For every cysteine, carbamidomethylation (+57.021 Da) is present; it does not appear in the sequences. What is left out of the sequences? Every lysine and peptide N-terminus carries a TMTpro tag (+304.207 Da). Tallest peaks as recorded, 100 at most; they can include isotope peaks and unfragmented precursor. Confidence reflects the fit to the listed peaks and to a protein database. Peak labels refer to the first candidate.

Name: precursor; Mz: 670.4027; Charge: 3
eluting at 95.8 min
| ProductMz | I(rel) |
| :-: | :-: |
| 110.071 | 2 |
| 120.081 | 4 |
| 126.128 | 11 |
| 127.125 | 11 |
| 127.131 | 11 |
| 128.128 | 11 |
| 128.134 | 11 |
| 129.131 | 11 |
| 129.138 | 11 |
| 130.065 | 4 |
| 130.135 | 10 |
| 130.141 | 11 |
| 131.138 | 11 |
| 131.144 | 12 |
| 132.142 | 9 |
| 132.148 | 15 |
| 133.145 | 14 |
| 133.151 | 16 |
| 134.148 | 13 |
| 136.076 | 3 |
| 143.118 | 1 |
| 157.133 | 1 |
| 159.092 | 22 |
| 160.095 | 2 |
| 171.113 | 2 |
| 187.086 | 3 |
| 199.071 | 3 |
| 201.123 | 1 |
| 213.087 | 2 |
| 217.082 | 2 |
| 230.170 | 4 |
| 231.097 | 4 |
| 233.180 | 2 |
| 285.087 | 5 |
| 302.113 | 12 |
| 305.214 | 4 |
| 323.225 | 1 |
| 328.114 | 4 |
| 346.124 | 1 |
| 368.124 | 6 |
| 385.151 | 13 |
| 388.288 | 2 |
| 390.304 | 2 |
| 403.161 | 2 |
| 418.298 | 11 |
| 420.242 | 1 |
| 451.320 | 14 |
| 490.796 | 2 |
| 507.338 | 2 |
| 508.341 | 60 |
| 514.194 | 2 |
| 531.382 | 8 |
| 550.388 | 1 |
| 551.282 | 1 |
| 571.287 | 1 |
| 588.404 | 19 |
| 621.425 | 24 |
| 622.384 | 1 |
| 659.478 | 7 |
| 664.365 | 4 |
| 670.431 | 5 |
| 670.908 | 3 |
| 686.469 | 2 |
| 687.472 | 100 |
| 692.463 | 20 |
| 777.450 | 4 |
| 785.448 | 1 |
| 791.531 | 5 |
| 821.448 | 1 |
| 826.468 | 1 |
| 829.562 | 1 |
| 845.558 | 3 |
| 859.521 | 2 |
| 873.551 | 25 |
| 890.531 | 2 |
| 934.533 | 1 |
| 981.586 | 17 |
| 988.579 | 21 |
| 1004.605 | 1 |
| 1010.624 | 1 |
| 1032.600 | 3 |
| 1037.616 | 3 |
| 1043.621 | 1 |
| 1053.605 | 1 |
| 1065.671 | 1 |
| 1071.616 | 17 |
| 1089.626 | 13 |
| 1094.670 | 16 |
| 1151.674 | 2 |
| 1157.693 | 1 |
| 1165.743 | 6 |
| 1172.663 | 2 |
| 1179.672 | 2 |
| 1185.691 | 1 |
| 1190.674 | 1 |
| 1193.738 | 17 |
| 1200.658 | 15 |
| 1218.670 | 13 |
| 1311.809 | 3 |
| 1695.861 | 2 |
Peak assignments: 451.320 = y1 +K, 508.341 = y2 +G, 621.425 = y3 +L, 692.463 = y4 +A, 791.531 = y5 +V, 418.298 = b1 +I, 531.382 = b2 +L, 588.404 = b3 +G, 687.472 = b4 +V, 873.551 = b5 +W, 988.579 = b6 +D, 1089.626 = b7 +T, 1218.670 = b8 +E, 1071.616 = b7-18, 1200.658 = b8-18, 390.304 = a1, 659.478 = a4, 845.558 = a5, 1190.674 = a8, 143.118 = int(LG-28), 171.113 = int(LG), 199.071 = int(DT-18), 213.087 = int(TE-18), 217.082 = int(DT), 231.097 = int(TE), 302.113 = int(WD), 328.114 = int(DTE-18), 346.124 = int(DTE), 385.151 = int(WDT-18), 403.161 = int(WDT), 159.092 = imm. W, 305.214 = intact tag, 126.128 = tag reporter, 127.125 = tag reporter, 127.131 = tag reporter, 128.128 = tag reporter, 128.134 = tag reporter, 129.131 = tag reporter, 129.138 = tag reporter, 130.135 = tag reporter, 130.141 = tag reporter, 131.138 = tag reporter, 131.144 = tag reporter, 132.142 = tag reporter, 132.148 = tag reporter, 133.145 = tag reporter, 133.151 = tag reporter, 134.148 = tag reporter, 160.095 = imm. W M+1
Candidates, best first:
1. ILGVWDTEVALGK (99%)
Chemical formula: C81[13C]14H155N17[15N]4O25
Calculated mass: 2008.1854 Da
Error: +0.4 ppm
Source protein: Aspartic peptidase, retroviral-like 1 (Asprv1, A0ABK0L4Q6)
Neutral mass: 2008.186 Da

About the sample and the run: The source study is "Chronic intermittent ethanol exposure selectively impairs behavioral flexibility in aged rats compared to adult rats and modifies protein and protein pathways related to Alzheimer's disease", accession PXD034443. Origin (species): Rattus norvegicus. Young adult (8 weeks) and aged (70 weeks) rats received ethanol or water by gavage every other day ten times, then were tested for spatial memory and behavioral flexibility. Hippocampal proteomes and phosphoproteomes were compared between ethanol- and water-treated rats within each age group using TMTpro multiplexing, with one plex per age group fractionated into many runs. Experimental condition: material: hippocampus; time: young adult (8 weeks old at start); tmt mix: ethanol gavage and water gavage rats; fraction: 14. The protease used was trypsin. Acquisition was done on Q Exactive HF.